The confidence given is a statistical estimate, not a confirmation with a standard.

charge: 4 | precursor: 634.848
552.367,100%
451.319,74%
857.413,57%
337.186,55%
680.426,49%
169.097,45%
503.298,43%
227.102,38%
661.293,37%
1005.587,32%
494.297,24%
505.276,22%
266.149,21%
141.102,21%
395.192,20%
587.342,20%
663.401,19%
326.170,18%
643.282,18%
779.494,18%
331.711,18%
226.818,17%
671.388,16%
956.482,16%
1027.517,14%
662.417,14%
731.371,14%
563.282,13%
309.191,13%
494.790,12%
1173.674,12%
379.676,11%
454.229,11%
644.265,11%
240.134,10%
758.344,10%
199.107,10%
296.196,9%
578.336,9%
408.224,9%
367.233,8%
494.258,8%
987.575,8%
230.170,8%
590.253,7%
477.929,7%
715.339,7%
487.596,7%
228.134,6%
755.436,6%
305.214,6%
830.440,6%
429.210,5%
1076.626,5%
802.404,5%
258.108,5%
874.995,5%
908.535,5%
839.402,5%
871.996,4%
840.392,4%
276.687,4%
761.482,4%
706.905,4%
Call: FGQGEAAPVVAPAPAPAPEVQTK[+304.2071] [confident]
Chemical formula: C109[13C]7H183N27[15N]2O34
Theoretical neutral mass: 2535.3658 Da
Bonds covered: 16 of 22
Neutral mass: 2535.363 Da
Residues the ladder does not order: F1-A6, P14-A15
Peak identities: AP-28 internal at 141.10 | AP internal at 169.10 | PE-28 internal at 199.11 | PE internal at 227.10 | VQ internal at 228.13 | AAP internal at 240.13 | GEA internal at 258.11 | PAP internal at 266.15 | y2^2 at 276.69 | PVV internal at 296.20 | tag ion at 305.21 | PEV internal at 326.17 | y3-18^2 at 331.71 | APAP internal at 337.19 | APVV internal at 367.23 | PAPE internal at 395.19 | y1 at 451.32 | PEVQ internal at 454.23 | PAPEV internal at 494.26 | y6-18^2 at 494.30 | y6^2 at 503.30 | PAPAPA internal at 505.28 | y2 at 552.37 | PAPAPE internal at 563.28 | y8-18^2 at 578.34 | y8^2 at 587.34 | b6 at 590.25 | b7-18 at 643.28 | b7-17 at 644.27 | b7 at 661.29 | y3-18 at 662.42 | y3-17 at 663.40 | y10^2 at 671.39 | y3 at 680.43 | y11^2 at 706.91 | y12^2 at 755.44 | b8 at 758.34 | y4-18 at 761.48 | y4 at 779.49 | b9-18 at 839.40 | b9-17 at 840.39 | b9 at 857.41 | y5 at 908.54 | b10 at 956.48 | y6-18 at 987.58 | y6 at 1005.59 | b11 at 1027.52 | y7 at 1076.63 | y8 at 1173.67

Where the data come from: Cleaved with trypsin. Tandem mass spectra were obtained on Orbitrap Fusion Lumos.